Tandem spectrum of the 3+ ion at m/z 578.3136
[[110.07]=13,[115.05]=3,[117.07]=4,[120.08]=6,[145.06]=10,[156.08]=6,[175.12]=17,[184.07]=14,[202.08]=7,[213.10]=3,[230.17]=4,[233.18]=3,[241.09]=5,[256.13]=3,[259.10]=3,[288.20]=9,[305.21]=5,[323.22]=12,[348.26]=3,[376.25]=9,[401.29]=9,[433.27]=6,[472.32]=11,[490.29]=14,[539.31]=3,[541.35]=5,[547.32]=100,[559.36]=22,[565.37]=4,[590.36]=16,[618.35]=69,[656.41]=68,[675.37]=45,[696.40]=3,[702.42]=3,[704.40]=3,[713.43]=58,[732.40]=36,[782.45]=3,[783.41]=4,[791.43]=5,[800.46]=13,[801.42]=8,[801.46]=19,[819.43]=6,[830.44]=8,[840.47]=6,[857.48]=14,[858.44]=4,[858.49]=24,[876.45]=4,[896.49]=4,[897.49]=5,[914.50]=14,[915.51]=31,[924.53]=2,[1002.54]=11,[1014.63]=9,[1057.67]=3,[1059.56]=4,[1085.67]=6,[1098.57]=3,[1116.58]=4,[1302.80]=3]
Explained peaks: y1 +R 175.12 | y2 +L 288.20 | y3 +I 401.29 | y4 +A 472.32 | y5 +S 559.36 | y6 +P 656.41 | y7 +G 713.43 | y8 +S 800.46 | y9 +G 857.48 | y10 +G 914.50 | b1 +(tmtpro)-A 376.25 | b2 +G 433.27 | b3 +G 490.29 | b4 +G 547.32 | b5 +A 618.35 | b6 +G 675.37 | b7 +G 732.40 | b8 +S 819.43 | b9 +G 876.45 | y5-H2O 541.35 | y7-NH3 696.40 | y8-H2O 782.45 | y10-H2O 896.49 | b8-H2O 801.42 | b9-H2O 858.44 | a1 348.26 | a5 590.36 | a7 704.40 | a8 791.43 | internal GG 115.05 | internal GS-CO 117.07 | internal GS 145.06 | internal GGS-H2O 184.07 | internal GGS 202.08 | internal PSA 256.13 | internal GGSG 259.10 | intact tag 305.21 | y10-H2O+i 897.49
Call: (tmtpro)-AGGGAGGSGGSGPSAILR - very high
Formula: C65[13C]7H122N22[15N]2O25
Calculated mass: 1731.9188 Da
Error: +0.1 ppm
Intensity explained: 76%
Cleavages seen: 17 of 17
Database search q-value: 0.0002
Residues the ladder does not order: none

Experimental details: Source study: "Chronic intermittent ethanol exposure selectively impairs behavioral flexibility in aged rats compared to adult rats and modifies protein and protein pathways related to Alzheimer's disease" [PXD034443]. Source species: Rattus norvegicus. The sample: material: hippocampus; time: aged (70 weeks old at start); tmt mix: ethanol gavage and water gavage rats; fraction: 24. Proteolytic enzyme: trypsin. For these measurements the instrument was Q Exactive HF.